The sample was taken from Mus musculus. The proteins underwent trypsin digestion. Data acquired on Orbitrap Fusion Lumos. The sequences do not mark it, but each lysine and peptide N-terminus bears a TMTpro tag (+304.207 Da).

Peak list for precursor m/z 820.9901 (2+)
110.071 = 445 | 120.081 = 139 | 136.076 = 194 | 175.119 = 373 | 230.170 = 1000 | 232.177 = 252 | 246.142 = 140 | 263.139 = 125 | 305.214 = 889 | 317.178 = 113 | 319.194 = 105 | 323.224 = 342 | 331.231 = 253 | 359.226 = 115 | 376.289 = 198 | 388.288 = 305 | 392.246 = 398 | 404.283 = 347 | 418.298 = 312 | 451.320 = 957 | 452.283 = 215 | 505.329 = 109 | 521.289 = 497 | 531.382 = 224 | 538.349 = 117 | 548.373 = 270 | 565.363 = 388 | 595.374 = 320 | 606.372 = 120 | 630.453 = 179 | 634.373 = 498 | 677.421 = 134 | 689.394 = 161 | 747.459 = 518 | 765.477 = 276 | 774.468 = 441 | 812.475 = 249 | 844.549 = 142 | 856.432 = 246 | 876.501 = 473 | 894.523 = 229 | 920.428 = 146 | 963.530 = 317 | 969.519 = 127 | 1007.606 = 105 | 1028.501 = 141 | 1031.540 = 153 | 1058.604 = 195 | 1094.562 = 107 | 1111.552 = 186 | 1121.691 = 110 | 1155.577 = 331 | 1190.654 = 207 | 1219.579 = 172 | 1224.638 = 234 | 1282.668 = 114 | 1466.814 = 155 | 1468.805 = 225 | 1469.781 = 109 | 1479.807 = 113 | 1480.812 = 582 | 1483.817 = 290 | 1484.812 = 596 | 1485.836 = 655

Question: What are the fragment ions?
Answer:
451.320	y1 +K
565.363	y2 +N
765.477	y4 +SL
894.523	y5 +E
1007.606	y6 +L
392.246	b1 +S
521.289	b2 +E
634.373	b3 +L
747.459	b4 +L
876.501	b5 +E
963.530	b6 +S
1190.654	b8 +LN
1058.604	b7-H2O
606.372	a3
812.475	p-NH3^2+
305.214	tag ion

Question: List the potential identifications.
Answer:
#1 SELLESLNK (confidence 99%)

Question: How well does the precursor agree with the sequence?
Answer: With a calculated m/z of 820.9894, the error comes to +0.9 ppm.